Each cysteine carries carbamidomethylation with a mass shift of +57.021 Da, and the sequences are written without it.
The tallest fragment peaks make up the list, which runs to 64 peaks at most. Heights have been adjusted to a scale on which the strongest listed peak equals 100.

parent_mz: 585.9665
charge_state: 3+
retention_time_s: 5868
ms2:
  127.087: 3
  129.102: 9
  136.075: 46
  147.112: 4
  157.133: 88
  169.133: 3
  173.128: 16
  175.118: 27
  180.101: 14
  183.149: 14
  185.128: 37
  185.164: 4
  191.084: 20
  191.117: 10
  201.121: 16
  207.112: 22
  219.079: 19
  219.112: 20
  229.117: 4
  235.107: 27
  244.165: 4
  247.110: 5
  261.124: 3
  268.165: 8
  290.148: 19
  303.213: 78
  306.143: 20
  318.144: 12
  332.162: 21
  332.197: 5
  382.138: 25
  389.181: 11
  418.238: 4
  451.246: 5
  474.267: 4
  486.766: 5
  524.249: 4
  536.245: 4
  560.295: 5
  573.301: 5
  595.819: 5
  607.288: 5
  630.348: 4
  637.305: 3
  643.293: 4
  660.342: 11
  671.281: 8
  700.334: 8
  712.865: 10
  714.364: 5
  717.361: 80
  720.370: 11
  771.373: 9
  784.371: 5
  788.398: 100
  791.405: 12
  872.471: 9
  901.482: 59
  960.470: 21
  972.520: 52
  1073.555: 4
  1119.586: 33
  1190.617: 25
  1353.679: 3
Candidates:
#1 ALM[+15.9949]AYAFALAGNQDKR: confident, 99%
Molecular formula: C77H122N22O23S; Error: +0.2 ppm; Cleavages seen: 13 of 15; Order not shown by the fragments: A1-L2, N12-Q13
Ions assigned: 788.398 (y7) | 157.133 (a2) | 717.361 (y6) | 303.213 (y2) | 901.482 (y8) | 972.520 (y9) | 136.075 (imm(Y)) | 185.128 (b2) | 1119.586 (y10) | 175.118 (y1) | 235.107 (internal AY) | 1190.617 (y11) | 207.112 (internal AY-CO) | 332.162 (b3) | 219.112 (internal AF) | 306.143 (internal AYA) | 191.084 (internal M[+15.9949]A-CO) | 219.079 (internal M[+15.9949]A) | 290.148 (internal AFA) | 791.405 (b8-CH4SO) | 720.370 (b7-CH4SO) | 660.342 (y5) | 191.117 (internal AF-CO) | 712.865 (y13^2) | 771.373 (y7-NH3) | 268.165 (b3-CH4SO) | 700.334 (y6-NH3) | 451.246 (y8^2) | 784.371 (b7) | 595.819 (y11^2) | 332.197 (internal FAL) | 486.766 (y9^2) | 560.295 (y10^2) | 573.301 (b6-CH4SO) | 418.238 (y3) | 261.124 (internal LM[+15.9949]) | 1353.679 (y12) | 637.305 (b6)

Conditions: Proteolysis was carried out with trypsin. Mass spectrometer used: Q Exactive Plus.